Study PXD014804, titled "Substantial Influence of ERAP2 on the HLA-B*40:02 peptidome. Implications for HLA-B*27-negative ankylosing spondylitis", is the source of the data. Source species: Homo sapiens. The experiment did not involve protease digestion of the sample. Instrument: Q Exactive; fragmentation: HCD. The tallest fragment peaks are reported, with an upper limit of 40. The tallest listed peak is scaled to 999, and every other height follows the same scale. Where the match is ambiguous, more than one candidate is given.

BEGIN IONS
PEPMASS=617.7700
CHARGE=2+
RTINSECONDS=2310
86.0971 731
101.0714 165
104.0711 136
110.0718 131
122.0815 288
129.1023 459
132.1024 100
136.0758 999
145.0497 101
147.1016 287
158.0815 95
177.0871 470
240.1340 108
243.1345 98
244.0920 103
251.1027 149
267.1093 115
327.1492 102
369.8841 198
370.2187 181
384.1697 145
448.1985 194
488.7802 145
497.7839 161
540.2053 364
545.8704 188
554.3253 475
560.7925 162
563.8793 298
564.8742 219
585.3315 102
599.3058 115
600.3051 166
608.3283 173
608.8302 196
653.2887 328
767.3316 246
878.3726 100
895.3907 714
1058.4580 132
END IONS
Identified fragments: 177.0871 (y2 +SA), 267.1093 (b2 +HE), 540.2053 (b5 +SGE), 653.2887 (b6 +L), 327.1492 (b6(2+)), 767.3316 (b7 +N), 384.1697 (b7(2+)), 895.3907 (b8 +Q), 448.1985 (b8(2+)), 1058.4580 (b9 +Y), 878.3726 (b8-NH3), 243.1345 (internal EL), 251.1027 (internal YS), 86.0971 (immonium L/I), 101.0714 (immonium Q), 110.0718 (immonium H), 136.0758 (immonium Y)
Assignment: HESGELNQYSA
Conf.: 0.99
PTMs: none; Molecular formula: C51H75N15O21; Mass error: -0.6 ppm; Bonds covered: 6 of 10; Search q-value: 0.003; Protein match: Eukaryotic translation initiation factor 3 subunit I (EIF3I, Q13347); Precursor neutral mass: 1233.525 Da; Residues whose order the peaks leave open: H1-E2, S3-E5, S10-A11